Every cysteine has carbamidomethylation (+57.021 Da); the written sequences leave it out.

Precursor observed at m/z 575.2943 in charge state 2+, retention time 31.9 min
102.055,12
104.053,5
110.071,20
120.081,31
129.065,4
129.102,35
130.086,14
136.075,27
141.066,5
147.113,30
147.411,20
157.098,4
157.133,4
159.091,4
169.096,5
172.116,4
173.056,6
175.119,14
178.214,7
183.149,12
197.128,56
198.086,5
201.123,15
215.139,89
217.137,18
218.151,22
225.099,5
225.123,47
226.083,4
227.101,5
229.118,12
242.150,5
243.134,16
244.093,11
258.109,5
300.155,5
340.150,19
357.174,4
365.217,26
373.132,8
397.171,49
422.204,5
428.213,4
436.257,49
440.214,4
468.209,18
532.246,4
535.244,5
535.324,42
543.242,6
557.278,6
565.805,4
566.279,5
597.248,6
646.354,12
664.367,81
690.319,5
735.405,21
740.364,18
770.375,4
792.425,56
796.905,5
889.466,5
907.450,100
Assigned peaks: a(1) = 102.06 | immonium F = 120.08 | int(GA) = 129.07 | y(1)-H2O = 129.10 | y(1)-NH3 = 130.09 | y(1) = 147.11 | int(DG) = 173.06 | y(2)-NH3 = 201.12 | a(2) = 215.14 | y(2) = 218.15 | b(2)-H2O = 225.12 | int(LD) = 229.12 | b(2) = 243.13 | int(DGA) = 244.09 | int(GAE) = 258.11 | int(AEV) = 300.16 | b(3)-H2O = 340.15 | int(LDGA) = 357.17 | y(3) = 365.22 | int(DGAE) = 373.13 | b(4)-H2O = 397.17 | y(4) = 436.26 | b(5)-H2O = 468.21 | y(5) = 535.32 | b(6)-H2O = 597.25 | y(6)-H2O = 646.35 | y(6) = 664.37 | y(7) = 735.41 | y(8) = 792.43 | y(9) = 907.45
Putative IDs: {"ELDGAEVAFAK": "very high, 99%"}
Precursor error: +2.3 ppm
Bond coverage: 9 of 10
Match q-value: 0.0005
Measured neutral mass: 1148.574 Da

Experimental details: The sample: run type: standard; material: synthetic tryptic peptide pool. The instrument in this experiment was Orbitrap Fusion ETD; ions were fragmented by HCD. The peptides are synthetic standards.